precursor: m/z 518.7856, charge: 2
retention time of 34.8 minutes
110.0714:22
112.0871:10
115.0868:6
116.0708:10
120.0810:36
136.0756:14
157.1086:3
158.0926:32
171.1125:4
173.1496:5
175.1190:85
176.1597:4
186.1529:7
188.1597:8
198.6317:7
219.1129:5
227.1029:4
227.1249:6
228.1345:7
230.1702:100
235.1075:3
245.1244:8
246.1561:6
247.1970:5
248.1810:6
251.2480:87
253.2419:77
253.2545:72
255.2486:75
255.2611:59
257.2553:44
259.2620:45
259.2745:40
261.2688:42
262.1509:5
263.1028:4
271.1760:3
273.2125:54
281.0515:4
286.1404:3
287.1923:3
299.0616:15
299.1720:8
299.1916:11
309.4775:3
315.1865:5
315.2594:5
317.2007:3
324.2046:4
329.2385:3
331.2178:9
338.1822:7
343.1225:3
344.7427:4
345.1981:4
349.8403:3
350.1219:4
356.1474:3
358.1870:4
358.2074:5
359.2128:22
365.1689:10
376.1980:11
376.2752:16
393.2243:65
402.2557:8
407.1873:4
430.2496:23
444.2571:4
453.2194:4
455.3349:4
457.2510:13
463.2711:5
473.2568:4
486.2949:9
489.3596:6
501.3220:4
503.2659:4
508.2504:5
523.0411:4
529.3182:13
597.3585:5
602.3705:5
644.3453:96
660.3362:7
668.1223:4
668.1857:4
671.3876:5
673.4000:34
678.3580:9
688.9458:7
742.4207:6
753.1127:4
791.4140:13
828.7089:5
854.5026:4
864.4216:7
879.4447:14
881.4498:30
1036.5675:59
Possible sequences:
#1 (+229.16)-EAVDFAR - high
Bonds covered: 6 of 6
Source protein: Ras- protein rabc1 (KIW84_061139, A0A9D4W255)
Neutral mass: 1035.557 Da
Peak annotations:
* 230.17 = tag ion
* 644.35 = b4
* 175.12 = y1
* 393.22 = y3
* 1036.57 = parent
* 120.08 = Imm-F
* 158.09 = y1-NH3
* 430.25 = b2
* 359.21 = b1
* 791.41 = b5
* 529.32 = b3
* 376.20 = y3-NH3
* 112.09 = Imm-R-NH3
* 678.36 = y6
* 331.22 = a1
* 402.26 = a2
* 246.16 = y2
* 508.25 = y4
* 501.32 = a3
* 157.11 = y1-H2O
* 286.14 = internal-AVD

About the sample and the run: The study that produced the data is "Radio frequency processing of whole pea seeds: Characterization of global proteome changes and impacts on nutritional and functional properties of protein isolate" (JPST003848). The biological source of the sample is Lathyrus oleraceus subsp. oleraceus. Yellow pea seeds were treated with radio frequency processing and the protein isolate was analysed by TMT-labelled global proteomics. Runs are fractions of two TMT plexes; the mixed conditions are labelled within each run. Recorded for this sample: material: seed protein isolate. The protease here was trypsin. Instrument: Q Exactive.